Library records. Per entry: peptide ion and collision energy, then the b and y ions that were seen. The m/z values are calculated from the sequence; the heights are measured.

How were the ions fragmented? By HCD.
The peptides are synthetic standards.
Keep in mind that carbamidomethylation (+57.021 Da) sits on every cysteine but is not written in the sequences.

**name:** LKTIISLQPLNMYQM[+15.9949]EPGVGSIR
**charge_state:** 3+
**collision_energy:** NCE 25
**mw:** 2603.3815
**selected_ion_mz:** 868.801
peak_mz      intensity    Ion
--------------------------------------
175.119      8            y1+
242.186      8            b2+
288.203      4            y2+
343.203      16           y7++
375.235      6            y3+
432.257      32           y4+
456.318      9            b4+
481.242      5            y9++
497.818      3            b9++
531.325      4            y5+
545.271      11           y10++
554.360      2            b10++
569.402      16           b5+
588.346      8            y6+
611.382      5            b11++
626.803      11           y11++
656.434      5            b6+
676.902      6            b12++
685.399      100          y7+
692.323      4            y12++
749.345      4            y13++
758.434      3            b13++
769.518      12           b7+
814.442      31           y8+
854.413      41           y15++
897.577      38           b8+
918.443      4            y16++
960.502      5            b16++
961.477      39           y9+
1089.536     25           y10+
1107.714     5            b10+
1182.109     1            y21++
1221.757     5            b11+
1252.599     11           y11+
1352.797     5            b12+
1383.640     4            y12+
1497.682     4            y13+
1515.860     4            b13+
1707.819     2            y15+

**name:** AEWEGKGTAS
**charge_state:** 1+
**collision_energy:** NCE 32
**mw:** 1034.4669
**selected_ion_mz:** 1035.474
peak_mz      intensity    Ion
--------------------------------------
177.087      5            y2+
201.087      18           b2+
387.166      76           b3+
463.251      64           y5+
516.209      44           b4+
520.273      100          y6+
573.230      27           b5+
649.315      25           y7+
701.325      12           b6+
758.347      48           b7+
835.394      34           y8+
859.394      36           b8+
930.432      30           b9+

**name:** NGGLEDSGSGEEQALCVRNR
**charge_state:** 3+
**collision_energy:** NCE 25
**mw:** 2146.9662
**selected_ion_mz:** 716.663
peak_mz      intensity    Ion
--------------------------------------
172.072      30           b2+
175.119      1            y1+
229.093      56           b3+
272.669      1            y4++
289.162      1            y2+
342.177      19           b4+
352.685      1            y5++
409.227      1            y6++
444.745      1            y7++
471.220      6            b5+
508.775      2            y8++
573.296      4            y9++
586.247      3            b6+
637.817      2            y10++
666.328      13           y11++
673.279      2            b7+
704.362      1            y5+
709.844      12           y12++
738.355      35           y13++
781.871      46           y14++
839.384      80           y15++
903.905      100          y16++
960.447      19           y17++
988.958      17           y18++
1017.469     4            y19++

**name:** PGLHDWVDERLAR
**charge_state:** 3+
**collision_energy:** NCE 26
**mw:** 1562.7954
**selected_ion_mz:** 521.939
peak_mz      intensity    Ion
--------------------------------------
155.081      11           b2+
175.119      4            y1+
258.174      4            y4++
268.166      5            b3+
322.696      100          y5++
380.209      2            y6++
405.224      4            b4+
520.251      8            b5+
522.783      41           y8++
580.296      13           y9++
648.826      15           y10++
695.349      1            b12++
705.368      3            y11++
733.879      10           y12++
805.399      1            b7+
920.426      17           b8+

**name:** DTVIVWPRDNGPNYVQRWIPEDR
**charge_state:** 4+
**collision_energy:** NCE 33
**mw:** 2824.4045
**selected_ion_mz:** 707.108
peak_mz      intensity    Ion
--------------------------------------
175.119      44           y1+
217.082      23           b2+
290.146      24           y2+
315.166      3            y5++
316.150      23           b3+
429.234      11           b4+
516.241      6            y4+
629.325      4            y5+
704.684      34           y17+++
766.710      52           y18+++
799.733      100          y19+++
815.405      8            y6+
815.410      8            y13++
837.428      88           y20+++
870.451      46           y21+++
872.432      8            y14++

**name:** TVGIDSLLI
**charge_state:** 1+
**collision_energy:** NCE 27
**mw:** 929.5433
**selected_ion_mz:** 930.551
peak_mz      intensity    Ion
--------------------------------------
201.123      35           b2+
245.186      12           y2+
258.145      34           b3+
371.229      26           b4+
486.256      82           b5+
573.288      52           b6+
686.372      100          b7+
799.456      41           b8+

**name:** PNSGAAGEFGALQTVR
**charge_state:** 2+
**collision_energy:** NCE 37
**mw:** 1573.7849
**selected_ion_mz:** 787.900
peak_mz      intensity    Ion
--------------------------------------
175.119      40           y1+
212.103      93           b2+
274.187      11           y2+
299.135      33           b3+
356.156      17           b4+
375.235      16           y3+
427.194      16           b5+
498.231      4            b6+
503.294      16           y4+
616.378      14           y5+
684.295      4            b8+
687.415      11           y6+
744.436      46           y7+
891.505      69           y8+
1020.547     22           y9+
1077.569     100          y10+
1148.606     81           y11+
1219.643     24           y12+
1276.664     37           y13+
1363.696     54           y14+
1477.739     22           y15+

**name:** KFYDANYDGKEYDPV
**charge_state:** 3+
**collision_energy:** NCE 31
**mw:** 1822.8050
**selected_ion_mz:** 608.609
peak_mz      intensity    Ion
--------------------------------------
118.086      1            y1+
215.139      100          y2+
276.171      8            b2+
313.153      6            b5++
330.166      6            y3+
439.234      9            b3+
493.229      2            y4+
543.243      1            y9++
554.261      18           b4+
625.298      15           b5+
666.299      10           b11++
739.341      19           b6+
747.830      9            b12++
750.367      1            y6+
805.344      46           b13++
807.388      9            y7+
853.870      2            b14++
902.404      6            b7+
922.415      7            y8+
1017.431     9            b8+
1085.479     2            y9+
1202.548     3            b10+

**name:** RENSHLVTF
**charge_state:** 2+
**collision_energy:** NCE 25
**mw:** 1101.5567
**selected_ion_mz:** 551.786
peak_mz      intensity    Ion
--------------------------------------
166.086      6            y1+
267.134      39           y2+
312.646      26           b5++
366.202      7            y3+
369.188      94           b6++
418.722      100          b7++
469.246      64           b8++
487.226      2            b4+
624.285      24           b5+
737.369      26           b6+
836.437      39           b7+

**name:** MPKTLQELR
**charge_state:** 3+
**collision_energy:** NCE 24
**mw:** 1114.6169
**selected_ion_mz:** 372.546
peak_mz      intensity    Ion
--------------------------------------
175.119      3            y1+
273.156      1            y4++
288.203      10           y2+
417.246      9            y3+
444.269      13           y7++
492.795      100          y8++
545.304      7            y4+
571.327      1            b5+
658.388      9            y5+
759.436      40           y6+
887.531      5            y7+

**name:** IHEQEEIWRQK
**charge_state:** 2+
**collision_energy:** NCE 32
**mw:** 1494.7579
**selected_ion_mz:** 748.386
peak_mz      intensity    Ion
--------------------------------------
251.150      92           b2+
380.193      38           b3+
431.272      15           y3+
617.352      16           y4+
637.294      14           b5+
675.333      14           b10++
691.844      100          y10++
766.337      15           b6+
859.478      22           y6+
879.421      15           b7+
988.521      32           y7+
1116.580     48           y8+
1245.622     94           y9+

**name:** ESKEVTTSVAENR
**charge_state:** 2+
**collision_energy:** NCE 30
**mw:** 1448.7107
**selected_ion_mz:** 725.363
peak_mz      intensity    Ion
--------------------------------------
175.119      3            y1+
217.082      1            b2+
289.162      12           y2+
345.177      8            b3+
418.204      4            y3+
474.219      22           b4+
489.242      16           y4+
573.288      15           b5+
588.310      10           y5+
617.325      31           y11++
638.307      4            b12++
660.841      18           y12++
674.336      3            b6+
675.342      24           y6+
775.383      1            b7+
776.390      33           y7+
877.437      100          y8+
961.484      1            b9+
976.506      60           y9+
1105.548     49           y10+
1161.563     1            b11+
1233.643     2            y11+

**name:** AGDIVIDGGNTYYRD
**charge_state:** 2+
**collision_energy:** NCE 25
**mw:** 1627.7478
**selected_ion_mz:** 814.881
peak_mz      intensity    Ion
--------------------------------------
129.066      1            b2+
244.093      31           b3+
290.146      10           y2+
357.177      56           b4+
453.209      15           y3+
456.245      71           b5+
569.329      19           b6+
587.262      3            y10++
616.273      9            y4+
636.796      3            y11++
684.356      11           b7+
693.338      2            y12++
717.320      7            y5+
741.378      3            b8+
748.362      3            b14++
798.399      2            b9+
831.363      5            y6+
888.385      12           y7+
912.442      1            b10+
945.406      47           y8+
1013.490     2            b11+
1060.433     93           y9+
1173.517     100          y10+
1176.553     1            b12+
1272.585     42           y11+
1339.616     1            b13+
1385.670     1            y12+

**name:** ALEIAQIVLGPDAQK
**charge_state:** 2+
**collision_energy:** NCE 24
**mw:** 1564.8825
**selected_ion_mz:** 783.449
peak_mz      intensity    Ion
--------------------------------------
147.113      6            y1+
185.128      16           b2+
275.171      6            y2+
314.171      39           b3+
346.208      4            y3+
427.255      21           b4+
498.292      18           b5+
558.288      26           y5+
570.325      2            y11++
615.310      100          y6+
626.351      21           b6+
626.867      2            y12++
691.388      3            y13++
728.394      44           y7+
739.435      29           b7+
827.462      58           y8+
838.503      32           b8+
940.546      32           y9+
951.587      17           b9+
1008.609     7            b10+
1068.605     29           y10+
1139.642     38           y11+
1252.726     10           y12+
1381.769     5            y13+